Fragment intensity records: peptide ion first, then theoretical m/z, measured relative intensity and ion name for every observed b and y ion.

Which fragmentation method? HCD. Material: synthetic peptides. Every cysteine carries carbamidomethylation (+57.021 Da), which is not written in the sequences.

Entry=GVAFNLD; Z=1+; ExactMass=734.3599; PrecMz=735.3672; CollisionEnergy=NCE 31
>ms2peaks
[157.097 130] b2
[228.134 740] b3
[247.129 80] y2
[361.172 240] y3
[375.203 320] b4
[489.246 230] b5
[508.240 190] y4
[579.277 110] y5
[602.330 1000] b6

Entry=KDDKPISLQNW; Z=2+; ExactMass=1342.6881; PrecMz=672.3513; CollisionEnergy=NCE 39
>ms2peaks
[205.097 567] y1
[244.129 486] b2
[319.140 405] y2
[359.156 662] b3
[447.199 68] y3
[449.256 81] b8++
[487.251 1000] b4
[570.306 41] b10++
[584.304 149] b5
[697.388 284] b6
[784.420 270] b7
[857.452 68] y7
[897.504 311] b8
[1025.563 149] b9

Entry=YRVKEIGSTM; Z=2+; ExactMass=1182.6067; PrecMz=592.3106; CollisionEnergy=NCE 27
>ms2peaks
[150.058 500] y1
[251.106 1000] y2
[467.261 250] b8++
[517.785 750] b9++
[547.335 250] b4
[676.378 500] b5
[789.462 750] b6
[846.483 500] b7
[933.515 500] b8

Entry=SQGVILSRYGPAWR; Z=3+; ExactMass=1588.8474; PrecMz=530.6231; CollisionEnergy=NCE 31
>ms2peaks
[175.119 20] y1
[216.098 100] b2
[273.119 40] b3
[372.188 10] b4
[496.757 60] y8++
[529.288 10] y4
[553.299 120] y9++
[586.310 10] y5
[609.841 310] y10++
[659.375 90] y11++
[687.886 1000] y12++
[749.373 10] y6
[751.915 10] y13++

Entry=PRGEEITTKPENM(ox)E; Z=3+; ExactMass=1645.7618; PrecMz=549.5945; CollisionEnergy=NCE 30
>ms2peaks
[148.060 333] y1
[220.616 11] b4++
[254.161 46] b2
[285.138 207] b5++
[295.096 149] y2
[341.680 138] b6++
[392.203 207] b7++
[409.139 46] y3
[440.225 92] b4
[483.216 34] y8++
[506.775 34] b9++
[555.301 11] b10++
[569.268 1000] b5
[619.822 161] b11++
[635.234 253] y5
[676.844 586] b12++
[682.352 552] b6
[750.362 138] b13++
[763.329 69] y6
[783.400 103] b7
[864.377 161] y7
[884.447 126] b8
[965.424 126] y8
[1012.542 69] b9

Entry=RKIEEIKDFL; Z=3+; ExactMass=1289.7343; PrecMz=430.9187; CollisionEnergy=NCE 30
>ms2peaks
[132.102 800] y1
[143.105 20] b2++
[199.647 50] b3++
[264.169 110] b4++
[279.170 170] y2
[285.203 270] b2
[318.192 20] y5++
[328.690 110] b5++
[385.232 70] b6++
[398.287 140] b3
[449.279 260] b7++
[506.793 1000] b8++
[522.292 320] y4
[527.330 170] b4
[580.327 570] b9++
[635.376 190] y5
[656.373 440] b5
[764.419 100] y6
[769.457 340] b6
[893.461 30] y7
[897.552 60] b7
[1012.579 40] b8

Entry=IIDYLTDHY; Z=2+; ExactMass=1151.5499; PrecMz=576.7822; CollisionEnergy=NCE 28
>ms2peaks
[182.081 20] y1
[227.175 240] b2
[319.140 80] y2
[342.202 120] b3
[434.167 50] y3
[535.215 120] y4
[648.299 130] y5
[811.362 170] y6
[926.389 1000] y7
[1039.473 180] y8

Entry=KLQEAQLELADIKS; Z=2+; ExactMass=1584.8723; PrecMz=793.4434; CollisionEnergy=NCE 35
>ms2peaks
[234.145 1000] y2
[242.186 387] b2
[347.229 290] y3
[370.245 194] b3
[406.237 65] b7++
[462.256 129] y4
[470.759 97] b8++
[499.287 97] b4
[527.301 65] b9++
[533.293 161] y5
[570.325 194] b5
[646.377 97] y6
[698.383 290] b6
[729.396 32] y13++
[775.420 65] y7
[811.467 322] b7
[888.504 65] y8
[940.510 613] b8
[1016.562 32] y9
[1053.594 194] b9
[1087.599 97] y10
[1124.631 97] b10
[1216.642 65] y11
[1239.658 452] b11
[1352.742 65] b12

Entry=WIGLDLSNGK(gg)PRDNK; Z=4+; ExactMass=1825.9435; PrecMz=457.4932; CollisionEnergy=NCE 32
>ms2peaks
[147.113 180] y1
[261.156 340] y2
[300.171 270] b2
[315.172 90] y5++
[357.192 100] b3
[436.241 90] y6++
[464.752 340] y7++
[470.276 40] b4
[521.773 390] y8++
[532.284 50] y4
[565.289 600] y9++
[621.831 90] y10++
[629.337 1000] y5
[679.345 140] y11++
[698.387 50] b6
[764.397 40] y13++
[871.474 70] y6
[928.496 110] y7
[1042.539 40] y8
[1129.571 30] y9